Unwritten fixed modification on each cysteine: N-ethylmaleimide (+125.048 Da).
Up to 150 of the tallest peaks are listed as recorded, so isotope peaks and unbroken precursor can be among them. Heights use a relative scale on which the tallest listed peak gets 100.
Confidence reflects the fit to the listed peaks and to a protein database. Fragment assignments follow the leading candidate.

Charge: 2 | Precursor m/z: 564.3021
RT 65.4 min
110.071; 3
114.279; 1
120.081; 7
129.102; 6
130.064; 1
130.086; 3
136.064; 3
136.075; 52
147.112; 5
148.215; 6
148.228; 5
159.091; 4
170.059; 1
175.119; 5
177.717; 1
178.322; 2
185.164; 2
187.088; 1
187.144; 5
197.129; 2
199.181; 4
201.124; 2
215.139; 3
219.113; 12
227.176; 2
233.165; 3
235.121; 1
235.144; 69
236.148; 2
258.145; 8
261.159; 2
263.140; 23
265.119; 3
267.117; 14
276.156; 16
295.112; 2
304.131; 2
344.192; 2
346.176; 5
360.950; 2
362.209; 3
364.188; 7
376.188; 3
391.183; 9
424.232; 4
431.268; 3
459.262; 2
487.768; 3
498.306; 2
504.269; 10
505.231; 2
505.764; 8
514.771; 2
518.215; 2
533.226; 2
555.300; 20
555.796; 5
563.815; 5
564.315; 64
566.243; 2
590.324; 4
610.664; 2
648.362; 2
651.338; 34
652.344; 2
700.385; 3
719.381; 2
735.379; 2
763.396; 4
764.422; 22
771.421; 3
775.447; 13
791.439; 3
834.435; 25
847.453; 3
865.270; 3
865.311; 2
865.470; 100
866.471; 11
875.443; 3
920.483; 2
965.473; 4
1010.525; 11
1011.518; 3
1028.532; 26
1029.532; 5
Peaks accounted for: y_1 +K at 147.112; y_2 +E at 276.156; y_3 +D at 391.183; y_4 +L at 504.269; y_5 +F at 651.338; y_6 +L at 764.422; y_7 +T at 865.470; y_8 +Y at 1028.532; y_8(2+) at 514.771; b_2 +VY at 263.140; b_3 +T at 364.188; y_1-H2O at 129.102; y_1-NH3 at 130.086; y_2-H2O at 258.145; y_7-H2O at 847.453; y_7-H2O(2+) at 424.232; y_8-H2O at 1010.525; y_8-H2O(2+) at 505.764; b_3-H2O at 346.176; b_4-H2O at 459.262; b_7-H2O at 834.435; a_2 at 235.144; parent-H2O(2+) at 555.300; internal TL-CO at 187.144; internal TL-H2O at 197.129; internal TL at 215.139; internal LF-CO at 233.165; internal LF at 261.159; internal YT at 265.119; internal TLF at 362.209; internal FLD at 376.188; internal FLDE at 505.231; F immonium at 120.081; Y immonium at 136.075; a_2 M+1 at 236.148; y_5 M+1 at 652.344; y_7 M+1 at 866.471; y_8 M+1 at 1029.532
Peptide: VYTLFLDEK (99%)
Calculated monoisotopic mass: 1126.5910 Da
Bond coverage: 8 of 8
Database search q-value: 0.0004

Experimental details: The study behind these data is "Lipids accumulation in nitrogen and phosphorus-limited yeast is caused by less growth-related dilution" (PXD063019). The study's record names Yarrowia lipolytica and Rhodotorula toruloides. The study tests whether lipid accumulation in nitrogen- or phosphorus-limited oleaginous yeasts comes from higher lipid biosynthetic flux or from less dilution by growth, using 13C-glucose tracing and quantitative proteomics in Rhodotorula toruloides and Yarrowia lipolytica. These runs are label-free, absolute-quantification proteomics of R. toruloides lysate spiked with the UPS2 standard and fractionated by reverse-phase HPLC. Experimental condition: strain: IFO0880; material: cells; method: label-free data-dependent acquisition, Orbitrap Fusion Lumos. The digest was prepared with trypsin. Fragmentation | HCD.